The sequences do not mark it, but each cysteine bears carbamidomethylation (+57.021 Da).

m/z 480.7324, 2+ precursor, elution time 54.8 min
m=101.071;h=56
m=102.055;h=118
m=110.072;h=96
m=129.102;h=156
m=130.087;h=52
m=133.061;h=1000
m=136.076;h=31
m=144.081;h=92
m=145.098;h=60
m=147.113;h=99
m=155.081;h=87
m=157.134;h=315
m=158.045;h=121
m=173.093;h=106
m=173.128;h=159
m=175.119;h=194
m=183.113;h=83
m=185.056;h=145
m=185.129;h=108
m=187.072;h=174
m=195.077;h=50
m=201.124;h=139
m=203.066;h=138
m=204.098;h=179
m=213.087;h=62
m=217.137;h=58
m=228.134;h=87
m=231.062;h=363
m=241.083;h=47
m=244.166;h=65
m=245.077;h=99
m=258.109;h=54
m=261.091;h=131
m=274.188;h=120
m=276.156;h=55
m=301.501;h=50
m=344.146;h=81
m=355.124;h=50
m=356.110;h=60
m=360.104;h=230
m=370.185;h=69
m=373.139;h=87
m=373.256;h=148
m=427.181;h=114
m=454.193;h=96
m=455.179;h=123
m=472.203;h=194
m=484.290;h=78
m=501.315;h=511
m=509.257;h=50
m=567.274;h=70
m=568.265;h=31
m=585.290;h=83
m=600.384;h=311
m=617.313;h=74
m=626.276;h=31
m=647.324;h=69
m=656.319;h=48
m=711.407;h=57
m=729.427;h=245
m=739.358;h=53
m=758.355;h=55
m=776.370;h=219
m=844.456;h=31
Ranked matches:
* QEDVIATAN, probability 0.90
Calculated mass: 959.4560 Da
Error: -6.0 ppm
Share of listed intensity explained: 32%
Bond coverage: 7 of 8
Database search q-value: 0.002
Precursor neutral mass: 959.450 Da
Termini: one end was not made by the enzyme
Residues the ladder does not order: Q1-E2
Matched peaks: {"101.071": "a1", "102.055": "E immonium", "133.061": "y1", "187.072": "y2-NH3", "204.098": "y2", "241.083": "b2-NH3", "258.109": "b2", "344.146": "internal EDV", "355.124": "b3-H2O", "356.110": "b3-NH3", "373.139": "b3", "454.193": "b4-H2O", "455.179": "b4-NH3", "472.203": "b4", "567.274": "b5-H2O", "568.265": "b5-NH3", "585.290": "b5", "656.319": "b6", "739.358": "b7-H2O"}

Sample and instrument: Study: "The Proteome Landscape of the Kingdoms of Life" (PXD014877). The sample: organism: Gallus gallus; fraction: high-pH fraction 7. Digestion was done with trypsin. The instrument was Q Exactive, and the fragmentation method was HCD.